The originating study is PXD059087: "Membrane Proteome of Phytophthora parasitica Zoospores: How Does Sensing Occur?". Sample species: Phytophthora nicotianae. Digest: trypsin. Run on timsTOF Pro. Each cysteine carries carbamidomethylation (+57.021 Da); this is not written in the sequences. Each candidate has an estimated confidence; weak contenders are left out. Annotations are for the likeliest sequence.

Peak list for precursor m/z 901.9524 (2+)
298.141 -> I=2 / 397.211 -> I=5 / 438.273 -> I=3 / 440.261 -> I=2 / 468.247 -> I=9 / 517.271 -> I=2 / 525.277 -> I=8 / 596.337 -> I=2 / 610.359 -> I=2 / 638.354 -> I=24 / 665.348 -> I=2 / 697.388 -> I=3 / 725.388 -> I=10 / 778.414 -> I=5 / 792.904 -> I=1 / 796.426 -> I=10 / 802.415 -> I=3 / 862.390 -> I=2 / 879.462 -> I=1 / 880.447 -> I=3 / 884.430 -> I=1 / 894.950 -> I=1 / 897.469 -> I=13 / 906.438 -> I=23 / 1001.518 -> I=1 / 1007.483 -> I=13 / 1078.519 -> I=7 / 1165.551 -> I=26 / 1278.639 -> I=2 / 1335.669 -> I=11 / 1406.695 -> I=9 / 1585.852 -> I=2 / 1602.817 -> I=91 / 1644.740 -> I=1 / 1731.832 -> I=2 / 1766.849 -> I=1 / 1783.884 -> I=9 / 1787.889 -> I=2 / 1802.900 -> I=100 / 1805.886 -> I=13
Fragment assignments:
ion	m/z
b3	298.141
b4	397.211
int(PVAGI)	438.273
b5	468.247
y4	517.271
a7	610.359
b7	638.354
a8	697.388
b8	725.388
b9-H2O	778.414
y15-H2O++	792.904
b9	796.426
b10-H2O	879.462
b10	897.469
y7	906.438
y8	1007.483
y9	1078.519
y10	1165.551
y11	1278.639
y12	1335.669
y13	1406.695
y15	1602.817
precursor	1802.900
Assignment: AEPVAGISATPYEDNLR
Confidence in the match: very high
Mods: none | Theoretical neutral mass: 1801.8846 Da | Precursor mass error: +3.1 ppm | Matched intensity: 87% | Backbone bonds with an ion: 10 of 16 | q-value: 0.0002